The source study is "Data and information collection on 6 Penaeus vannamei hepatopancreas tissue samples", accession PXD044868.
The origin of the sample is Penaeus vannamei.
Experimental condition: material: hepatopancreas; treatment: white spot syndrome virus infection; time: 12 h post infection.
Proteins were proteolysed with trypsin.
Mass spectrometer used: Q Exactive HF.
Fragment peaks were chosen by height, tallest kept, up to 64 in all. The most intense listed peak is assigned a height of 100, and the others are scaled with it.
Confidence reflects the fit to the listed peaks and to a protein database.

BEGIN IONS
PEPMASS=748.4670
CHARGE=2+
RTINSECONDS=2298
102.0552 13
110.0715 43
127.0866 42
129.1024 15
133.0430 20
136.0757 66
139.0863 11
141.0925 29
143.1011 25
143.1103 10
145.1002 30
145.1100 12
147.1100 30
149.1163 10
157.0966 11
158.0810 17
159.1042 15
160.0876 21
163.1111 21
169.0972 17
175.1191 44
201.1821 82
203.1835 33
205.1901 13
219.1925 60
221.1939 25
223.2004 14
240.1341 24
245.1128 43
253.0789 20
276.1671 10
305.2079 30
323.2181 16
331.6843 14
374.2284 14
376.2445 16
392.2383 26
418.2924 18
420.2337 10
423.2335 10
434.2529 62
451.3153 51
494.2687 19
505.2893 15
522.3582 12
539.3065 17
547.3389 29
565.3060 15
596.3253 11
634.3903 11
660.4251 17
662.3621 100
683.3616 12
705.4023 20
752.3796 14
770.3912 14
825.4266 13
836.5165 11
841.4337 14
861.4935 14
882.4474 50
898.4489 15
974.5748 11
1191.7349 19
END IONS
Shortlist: {"(+304.21)-EIISNLAK(+304.21)": "probable, 90%"}
Modifications: an iTRAQ 8-plex tag on the N-terminus and an iTRAQ 8-plex tag on K8 | Calculated mass: 1494.9231 Da | Matched intensity: 14% | Backbone bonds with an ion: 6 of 7 | Protein: Splicing factor 3B subunit 1 (C7M84_005066, A0A423TIU1)
Assignments: {"102.0552": "E immonium", "434.2529": "b1", "451.3153": "y1", "522.3582": "y2", "547.3389": "b2", "660.4251": "b3", "836.5165": "y5", "861.4935": "b5", "974.5748": "b6"}